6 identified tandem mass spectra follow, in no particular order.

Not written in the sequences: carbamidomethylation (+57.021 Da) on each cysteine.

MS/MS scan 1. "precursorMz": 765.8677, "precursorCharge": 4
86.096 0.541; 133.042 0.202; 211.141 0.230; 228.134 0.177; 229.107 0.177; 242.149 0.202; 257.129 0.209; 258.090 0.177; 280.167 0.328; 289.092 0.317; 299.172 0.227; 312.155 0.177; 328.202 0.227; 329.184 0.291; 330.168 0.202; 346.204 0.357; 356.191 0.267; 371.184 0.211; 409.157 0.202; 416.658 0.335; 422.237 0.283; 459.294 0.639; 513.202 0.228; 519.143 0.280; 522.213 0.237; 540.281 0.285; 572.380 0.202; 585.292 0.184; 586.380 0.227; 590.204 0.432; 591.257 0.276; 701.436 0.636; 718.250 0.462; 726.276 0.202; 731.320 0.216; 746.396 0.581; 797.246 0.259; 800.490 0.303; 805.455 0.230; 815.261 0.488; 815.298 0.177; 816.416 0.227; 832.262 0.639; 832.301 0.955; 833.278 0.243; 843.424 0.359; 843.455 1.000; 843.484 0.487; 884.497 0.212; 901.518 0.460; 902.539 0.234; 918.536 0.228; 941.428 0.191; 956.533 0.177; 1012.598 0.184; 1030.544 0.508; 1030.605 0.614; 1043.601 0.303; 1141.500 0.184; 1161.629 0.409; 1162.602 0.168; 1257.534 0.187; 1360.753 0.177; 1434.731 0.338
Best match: CDQDAQNPLSAGLQGACLMETVELLQAK 90%
Error: +1.8 ppm
Labelled peaks: 86.096 L/I immonium; 133.042 a1; 242.149 internal-AGL; 299.172 internal-GLQ; 312.155 internal-ETV-H2O; 329.184 y3-NH3; 330.168 internal-ETV; 346.204 y3; 356.191 internal-GLQG; 459.294 y4; 519.143 b4; 572.380 y5; 718.250 b6; 800.490 y7; 815.261 b7-NH3; 832.301 b7; 884.497 y8-NH3; 901.518 y8; 1161.629 y10; 1257.534 b12; 1434.731 y12

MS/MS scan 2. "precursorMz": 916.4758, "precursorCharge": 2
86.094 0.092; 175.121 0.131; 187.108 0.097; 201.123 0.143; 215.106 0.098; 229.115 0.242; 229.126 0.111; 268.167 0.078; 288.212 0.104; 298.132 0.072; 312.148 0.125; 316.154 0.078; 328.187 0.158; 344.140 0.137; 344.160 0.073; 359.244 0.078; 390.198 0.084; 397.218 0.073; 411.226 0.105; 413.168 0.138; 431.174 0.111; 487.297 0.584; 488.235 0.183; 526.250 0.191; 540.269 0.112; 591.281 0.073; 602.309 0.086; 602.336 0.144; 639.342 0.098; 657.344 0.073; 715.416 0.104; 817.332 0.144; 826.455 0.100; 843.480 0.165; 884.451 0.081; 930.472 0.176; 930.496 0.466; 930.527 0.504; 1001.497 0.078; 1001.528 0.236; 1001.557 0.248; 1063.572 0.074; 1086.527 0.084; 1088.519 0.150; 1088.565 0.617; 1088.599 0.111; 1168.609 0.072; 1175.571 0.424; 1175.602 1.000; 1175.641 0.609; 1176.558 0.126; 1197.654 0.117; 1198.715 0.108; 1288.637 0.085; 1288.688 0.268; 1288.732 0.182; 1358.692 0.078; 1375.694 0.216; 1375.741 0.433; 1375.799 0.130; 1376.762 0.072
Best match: IDVESLSSASQLDQALR 99%
Error: +2.6 ppm
Labelled peaks: 86.094 L/I immonium; 175.121 y1; 201.123 a2; 229.115 b2; 328.187 b3; 359.244 y3; 487.297 y4; 526.250 b5-H2O; 602.336 y5; 639.342 b6-H2O; 657.344 b6; 715.416 y6; 826.455 y7-NH3; 843.480 y7; 884.451 b9-H2O; 930.496 y8; 1001.528 y9; 1088.565 y10; 1175.602 y11; 1288.688 y12; 1358.692 y13-NH3; 1375.741 y13

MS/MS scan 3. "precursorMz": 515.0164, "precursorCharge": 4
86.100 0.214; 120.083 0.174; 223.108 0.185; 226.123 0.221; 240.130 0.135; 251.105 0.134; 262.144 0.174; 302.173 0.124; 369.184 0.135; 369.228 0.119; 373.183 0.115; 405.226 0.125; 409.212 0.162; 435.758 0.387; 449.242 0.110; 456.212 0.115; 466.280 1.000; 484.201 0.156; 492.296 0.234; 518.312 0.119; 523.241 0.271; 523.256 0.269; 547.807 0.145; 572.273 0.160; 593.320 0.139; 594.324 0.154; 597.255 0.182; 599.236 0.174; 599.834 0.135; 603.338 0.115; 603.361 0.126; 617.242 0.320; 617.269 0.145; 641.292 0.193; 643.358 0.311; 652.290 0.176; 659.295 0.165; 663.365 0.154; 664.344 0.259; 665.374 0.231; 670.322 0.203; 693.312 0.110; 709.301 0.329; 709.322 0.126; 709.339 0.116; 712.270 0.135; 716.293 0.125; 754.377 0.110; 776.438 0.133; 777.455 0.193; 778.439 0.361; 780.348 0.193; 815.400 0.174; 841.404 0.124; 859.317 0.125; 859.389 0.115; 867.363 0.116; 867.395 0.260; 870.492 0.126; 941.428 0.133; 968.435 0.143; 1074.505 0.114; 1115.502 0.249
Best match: LASQGDSISSQLGPIHPPPR 90%
Error: -16.3 ppm
Labelled peaks: 302.173 y5++; 369.228 y3; 405.226 internal-GPIH; 435.758 y8++; 449.242 y4-NH3; 466.280 y4; 492.296 y9++; 547.807 y10-NH3++; 572.273 b6; 599.834 y11++; 603.338 y5; 641.292 b7-H2O; 643.358 y12++; 659.295 b7; 754.377 b8-H2O; 841.404 b9-H2O; 870.492 y8; 1074.505 b11

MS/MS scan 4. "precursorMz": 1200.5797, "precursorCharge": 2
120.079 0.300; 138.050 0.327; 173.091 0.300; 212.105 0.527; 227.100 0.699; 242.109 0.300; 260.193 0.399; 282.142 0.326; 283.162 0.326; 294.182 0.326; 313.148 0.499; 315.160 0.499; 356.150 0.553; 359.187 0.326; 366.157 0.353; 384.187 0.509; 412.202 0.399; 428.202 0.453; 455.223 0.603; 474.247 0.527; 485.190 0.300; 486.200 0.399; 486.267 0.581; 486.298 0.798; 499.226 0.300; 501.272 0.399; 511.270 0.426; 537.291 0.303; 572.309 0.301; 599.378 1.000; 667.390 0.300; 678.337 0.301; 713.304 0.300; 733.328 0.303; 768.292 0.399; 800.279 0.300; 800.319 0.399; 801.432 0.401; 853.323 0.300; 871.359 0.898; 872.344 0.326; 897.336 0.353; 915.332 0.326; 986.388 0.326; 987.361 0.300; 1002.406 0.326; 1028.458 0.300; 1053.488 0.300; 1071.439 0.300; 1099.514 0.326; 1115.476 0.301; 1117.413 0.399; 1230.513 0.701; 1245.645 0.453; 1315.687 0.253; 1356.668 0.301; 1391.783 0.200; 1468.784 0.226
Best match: TAAASAVLDPEEEWEAMLPELK 90%
Error: -4.9 ppm
Labelled peaks: 173.091 b2; 260.193 y2; 315.160 b4; 384.187 b5-H2O; 455.223 b6-H2O; 485.190 internal-PEEE; 486.298 y4; 572.309 b7; 599.378 y5; 667.390 b8-H2O; 1356.668 y11-H2O

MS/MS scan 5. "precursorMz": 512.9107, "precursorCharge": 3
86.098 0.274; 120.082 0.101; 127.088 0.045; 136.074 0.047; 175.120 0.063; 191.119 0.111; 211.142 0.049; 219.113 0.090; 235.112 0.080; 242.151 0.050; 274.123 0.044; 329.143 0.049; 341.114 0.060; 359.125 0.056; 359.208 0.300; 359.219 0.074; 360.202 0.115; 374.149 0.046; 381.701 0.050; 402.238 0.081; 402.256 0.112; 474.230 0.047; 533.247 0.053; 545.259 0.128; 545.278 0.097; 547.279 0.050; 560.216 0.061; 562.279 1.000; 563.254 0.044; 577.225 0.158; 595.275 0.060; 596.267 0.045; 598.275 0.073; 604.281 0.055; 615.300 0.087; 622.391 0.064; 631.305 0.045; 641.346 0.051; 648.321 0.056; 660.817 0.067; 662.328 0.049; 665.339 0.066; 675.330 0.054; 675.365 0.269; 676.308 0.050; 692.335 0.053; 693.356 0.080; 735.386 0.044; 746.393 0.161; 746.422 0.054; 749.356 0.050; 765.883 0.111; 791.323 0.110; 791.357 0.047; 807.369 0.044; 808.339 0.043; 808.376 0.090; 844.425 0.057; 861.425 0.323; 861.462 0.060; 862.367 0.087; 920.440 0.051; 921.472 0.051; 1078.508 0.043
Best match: AFENDVDALCNLR 99%
Error: +4.2 ppm
Labelled peaks: 86.098 L/I immonium; 120.082 F immonium; 175.120 y1; 191.119 a2; 219.113 b2; 274.123 internal-LC; 402.238 y3; 545.259 y4-NH3; 562.279 y4; 577.225 b5; 595.275 y10++; 675.365 y5; 746.393 y6; 791.323 b7; 861.425 y7; 862.367 b8

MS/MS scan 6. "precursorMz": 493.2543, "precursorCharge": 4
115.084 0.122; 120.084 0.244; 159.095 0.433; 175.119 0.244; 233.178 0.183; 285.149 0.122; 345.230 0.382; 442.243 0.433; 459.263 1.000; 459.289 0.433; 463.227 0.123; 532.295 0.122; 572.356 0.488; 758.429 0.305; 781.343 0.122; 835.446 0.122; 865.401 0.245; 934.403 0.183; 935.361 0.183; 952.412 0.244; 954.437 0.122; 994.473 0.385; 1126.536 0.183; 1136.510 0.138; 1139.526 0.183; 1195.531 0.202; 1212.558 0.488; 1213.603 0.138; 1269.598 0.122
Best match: FLSDFRDLMSWINGIR 90%
Error: +0.0 ppm
Labelled peaks: 175.119 y1; 345.230 y3; 442.243 y4-NH3; 459.263 y4; 463.227 b4; 572.356 y5; 758.429 y6; 1195.531 b10-NH3; 1212.558 b10

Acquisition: Organism: Homo sapiens. Digestion enzyme: trypsin. The experiment used TripleTOF 5600 as its mass spectrometer.